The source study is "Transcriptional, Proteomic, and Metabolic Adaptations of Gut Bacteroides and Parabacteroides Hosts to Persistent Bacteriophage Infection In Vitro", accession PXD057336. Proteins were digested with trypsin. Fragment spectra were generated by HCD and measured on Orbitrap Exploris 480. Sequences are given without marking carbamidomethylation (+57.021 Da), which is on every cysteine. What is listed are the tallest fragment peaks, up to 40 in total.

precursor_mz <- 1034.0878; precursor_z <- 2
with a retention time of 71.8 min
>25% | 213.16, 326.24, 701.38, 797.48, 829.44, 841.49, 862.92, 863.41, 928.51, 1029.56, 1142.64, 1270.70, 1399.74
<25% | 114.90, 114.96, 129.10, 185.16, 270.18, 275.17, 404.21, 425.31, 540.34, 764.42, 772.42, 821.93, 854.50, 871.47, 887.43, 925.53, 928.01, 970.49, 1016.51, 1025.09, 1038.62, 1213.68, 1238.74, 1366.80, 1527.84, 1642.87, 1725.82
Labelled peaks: y3 +GAK 275.17, y4 +E 404.21, y7 +PTV 701.38, y8 +A 772.42, y9 +G 829.44, y10 +V 928.51, y11 +T 1029.56, y12 +I 1142.64, y13 +A 1213.68, y14 +G 1270.70, y15 +E 1399.74, y16 +K 1527.84, y16 2+ 764.42, y17 +D 1642.87, y17 2+ 821.93, y18 2+ +V 871.47, y19 2+ +L 928.01, b2 +VL 213.16, b3 +L 326.24, b4 +V 425.31, b5 +D 540.34, b7 +KE 797.48, b8 +G 854.50, b9 +A 925.53, b10 +I 1038.62, b12 +TV 1238.74, b14 +GA 1366.80, y1-H2O 129.10, a2 185.16, precursor-H2O 2+ 1025.09
Best candidate: VLLVDKEGAITVGAPTVEGAK (prob. 0.99)
Molecular formula: C92H159N23O30
Monoisotopic mass: 2066.1623 Da
Precursor mass error: -0.6 ppm
Intensity explained: 74%
Cleavages seen: 15 of 20
Organism: Bacteroides intestinalis
Neutral mass: 2066.161 Da
Residues whose order the peaks leave open: V1-L2, P15-V17, G19-K21